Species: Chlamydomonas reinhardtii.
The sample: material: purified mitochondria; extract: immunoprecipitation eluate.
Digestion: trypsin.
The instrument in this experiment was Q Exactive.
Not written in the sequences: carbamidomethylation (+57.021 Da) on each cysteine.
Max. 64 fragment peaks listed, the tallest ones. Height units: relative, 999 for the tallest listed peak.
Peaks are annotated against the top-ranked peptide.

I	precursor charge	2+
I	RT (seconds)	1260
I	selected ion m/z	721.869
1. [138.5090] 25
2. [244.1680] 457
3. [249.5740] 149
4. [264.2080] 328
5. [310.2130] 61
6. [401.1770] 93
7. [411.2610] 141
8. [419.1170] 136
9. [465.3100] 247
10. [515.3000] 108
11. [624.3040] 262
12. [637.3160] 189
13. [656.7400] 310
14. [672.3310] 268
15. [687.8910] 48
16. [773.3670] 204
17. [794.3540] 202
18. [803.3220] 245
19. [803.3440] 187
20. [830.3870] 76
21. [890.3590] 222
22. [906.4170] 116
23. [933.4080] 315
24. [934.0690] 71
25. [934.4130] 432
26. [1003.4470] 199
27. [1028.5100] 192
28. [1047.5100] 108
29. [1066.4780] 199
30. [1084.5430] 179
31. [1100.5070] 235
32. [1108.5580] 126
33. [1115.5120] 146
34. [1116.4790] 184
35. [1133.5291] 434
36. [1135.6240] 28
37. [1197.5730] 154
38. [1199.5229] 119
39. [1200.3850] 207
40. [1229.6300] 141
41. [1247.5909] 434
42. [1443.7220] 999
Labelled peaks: 244.1680 y2 +PK; 515.3000 y4 +RD; 773.3670 y6 +EE; 933.4080 y7 +C; 1133.5291 y9 +SI; 672.3310 y11++ +PI; 310.2130 b3 +VPI; 1084.5430 b9; 1115.5120 y9-H2O; 1116.4790 y9-NH3; 401.1770 int(ERD); 411.2610 int(PISI)
Proposed sequence: VPISICEERDPK (very strong, 99%)
Mods: only the fixed ones
Elemental formula: C61H103N17O21S
Backbone bonds with an ion: 7 of 11
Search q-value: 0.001